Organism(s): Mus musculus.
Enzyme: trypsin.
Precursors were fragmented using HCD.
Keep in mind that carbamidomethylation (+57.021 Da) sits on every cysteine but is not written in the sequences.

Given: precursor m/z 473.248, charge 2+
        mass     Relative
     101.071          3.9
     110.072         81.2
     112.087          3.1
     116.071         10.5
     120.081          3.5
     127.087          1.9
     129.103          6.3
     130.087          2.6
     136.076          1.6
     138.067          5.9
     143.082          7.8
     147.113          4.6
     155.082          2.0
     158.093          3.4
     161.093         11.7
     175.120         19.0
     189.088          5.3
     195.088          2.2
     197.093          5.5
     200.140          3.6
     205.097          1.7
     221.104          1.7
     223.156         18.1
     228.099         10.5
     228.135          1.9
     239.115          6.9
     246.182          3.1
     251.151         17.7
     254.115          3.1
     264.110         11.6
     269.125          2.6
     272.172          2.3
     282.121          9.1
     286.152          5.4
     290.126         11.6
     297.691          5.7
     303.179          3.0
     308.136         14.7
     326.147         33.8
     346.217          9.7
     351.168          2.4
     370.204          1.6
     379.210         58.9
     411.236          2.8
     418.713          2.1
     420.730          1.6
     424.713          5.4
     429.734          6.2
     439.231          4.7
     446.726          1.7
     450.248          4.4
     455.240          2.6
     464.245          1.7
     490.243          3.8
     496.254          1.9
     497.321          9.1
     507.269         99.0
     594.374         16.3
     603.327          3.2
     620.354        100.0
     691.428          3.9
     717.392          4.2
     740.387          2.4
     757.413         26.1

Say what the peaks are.
175.120 (y1 +R) | 303.179 (y2 +Q) | 450.248 (y3 +F) | 507.269 (y4 +G) | 620.354 (y5 +L) | 757.413 (y6 +H) | 379.210 (y6^2) | 429.734 (y7^2 +T) | 189.088 (b2 +ST) | 326.147 (b3 +H) | 439.231 (b4 +L) | 496.254 (b5 +G) | 158.093 (y1-NH3) | 286.152 (y2-NH3) | 490.243 (y4-NH3) | 603.327 (y5-NH3) | 740.387 (y6-NH3) | 420.730 (y7-H2O^2) | 308.136 (b3-H2O) | 161.093 (a2) | 411.236 (a4) | 464.245 (precursor-H2O^2) | 205.097 (internal GF) | 221.104 (internal TH-H2O) | 223.156 (internal HL-CO) | 239.115 (internal TH) | 251.151 (internal HL) | 455.240 (internal HLGF) | 101.071 (imm(Q)) | 110.072 (imm(H)) | 112.087 (imm(R-NH3)) | 120.081 (imm(F))

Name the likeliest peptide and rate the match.
STHLGFQR
Certainty: 99%

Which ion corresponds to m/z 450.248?
The signal at m/z 450.248 corresponds to y3, namely the last 3 residues (FQR), charge 1+.